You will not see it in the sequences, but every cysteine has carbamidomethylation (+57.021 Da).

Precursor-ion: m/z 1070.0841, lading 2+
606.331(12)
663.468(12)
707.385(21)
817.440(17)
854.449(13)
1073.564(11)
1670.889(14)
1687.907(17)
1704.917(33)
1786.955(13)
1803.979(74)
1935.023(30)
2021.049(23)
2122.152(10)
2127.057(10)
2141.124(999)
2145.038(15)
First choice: IANVAHTFVIGVAQGTQVTGR (90%)
Modified residues: none
Chemical formula: C94H155N29O28
Calculated monoisotopic mass: 2138.1596 Da
Matched intensity: 5%
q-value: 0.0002
Organism: Mus musculus
Observed mass: 2138.154 Da
Specificity: one end was not made by the enzyme
Labelled peaks:
b7	707.385
y16	1670.889
b8	854.449
b6	606.331
y11	1073.564

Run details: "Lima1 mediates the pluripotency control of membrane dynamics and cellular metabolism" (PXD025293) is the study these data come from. Sample: Mus musculus. The sample: treatment: proximity-dependent biotinylation of Lima1 interactors; extract: anti-biotin antibody enrichment of biotinylated peptides. Digestion: trypsin. Mass spectrometer used: timsTOF Pro. The software merged each recognised isotope cluster into one peak at charge 1.